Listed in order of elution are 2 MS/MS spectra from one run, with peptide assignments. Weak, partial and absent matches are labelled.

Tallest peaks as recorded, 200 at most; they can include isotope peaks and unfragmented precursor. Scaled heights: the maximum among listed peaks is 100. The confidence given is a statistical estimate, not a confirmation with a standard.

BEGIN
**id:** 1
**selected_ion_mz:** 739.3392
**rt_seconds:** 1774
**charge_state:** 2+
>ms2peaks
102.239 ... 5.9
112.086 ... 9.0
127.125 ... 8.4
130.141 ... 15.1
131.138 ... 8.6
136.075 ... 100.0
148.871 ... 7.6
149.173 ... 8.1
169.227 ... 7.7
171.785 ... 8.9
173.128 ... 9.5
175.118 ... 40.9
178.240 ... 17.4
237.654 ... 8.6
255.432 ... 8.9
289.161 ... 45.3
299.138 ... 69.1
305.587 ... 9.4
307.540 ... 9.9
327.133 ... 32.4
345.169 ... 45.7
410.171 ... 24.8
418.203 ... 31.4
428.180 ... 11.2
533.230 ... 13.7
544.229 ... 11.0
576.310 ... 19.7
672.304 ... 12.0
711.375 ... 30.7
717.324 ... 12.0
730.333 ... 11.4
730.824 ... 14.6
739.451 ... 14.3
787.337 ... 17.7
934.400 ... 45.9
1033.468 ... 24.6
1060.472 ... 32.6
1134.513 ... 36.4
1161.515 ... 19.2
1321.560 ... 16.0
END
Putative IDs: not identified

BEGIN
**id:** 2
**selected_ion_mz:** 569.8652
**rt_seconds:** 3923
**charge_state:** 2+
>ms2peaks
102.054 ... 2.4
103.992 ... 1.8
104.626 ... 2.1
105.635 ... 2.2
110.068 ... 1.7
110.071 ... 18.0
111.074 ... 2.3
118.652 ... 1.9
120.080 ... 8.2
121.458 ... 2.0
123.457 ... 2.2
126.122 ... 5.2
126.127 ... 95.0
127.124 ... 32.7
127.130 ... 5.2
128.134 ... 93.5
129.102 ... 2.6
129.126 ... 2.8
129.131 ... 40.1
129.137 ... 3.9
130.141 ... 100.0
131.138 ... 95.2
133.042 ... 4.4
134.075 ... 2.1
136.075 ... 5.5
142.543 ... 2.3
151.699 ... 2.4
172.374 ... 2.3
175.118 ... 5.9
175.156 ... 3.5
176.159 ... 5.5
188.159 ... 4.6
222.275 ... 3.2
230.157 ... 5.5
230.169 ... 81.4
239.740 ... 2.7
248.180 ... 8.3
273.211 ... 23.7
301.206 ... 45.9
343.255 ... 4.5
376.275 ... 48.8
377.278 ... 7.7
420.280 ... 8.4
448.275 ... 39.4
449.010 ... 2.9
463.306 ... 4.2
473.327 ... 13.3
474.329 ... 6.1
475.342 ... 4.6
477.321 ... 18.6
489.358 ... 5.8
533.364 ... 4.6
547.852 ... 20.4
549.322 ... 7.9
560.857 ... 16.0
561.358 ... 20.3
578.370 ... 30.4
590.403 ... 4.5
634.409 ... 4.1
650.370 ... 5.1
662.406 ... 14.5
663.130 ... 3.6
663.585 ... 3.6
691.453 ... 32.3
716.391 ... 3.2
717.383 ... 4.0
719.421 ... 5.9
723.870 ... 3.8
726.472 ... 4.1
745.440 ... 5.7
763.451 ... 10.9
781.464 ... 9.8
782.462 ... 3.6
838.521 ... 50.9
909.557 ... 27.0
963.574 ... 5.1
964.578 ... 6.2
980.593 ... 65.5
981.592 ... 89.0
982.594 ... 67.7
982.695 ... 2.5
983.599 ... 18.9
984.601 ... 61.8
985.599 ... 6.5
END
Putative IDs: no reliable match

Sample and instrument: The sample derives from Felis catus. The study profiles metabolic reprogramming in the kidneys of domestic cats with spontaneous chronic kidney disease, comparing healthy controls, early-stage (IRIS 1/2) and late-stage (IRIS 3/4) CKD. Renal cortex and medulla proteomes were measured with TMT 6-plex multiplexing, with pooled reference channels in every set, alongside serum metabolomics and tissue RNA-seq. Sample conditions: material: kidney cortex. Protease: trypsin. Data acquired on Orbitrap Fusion Lumos.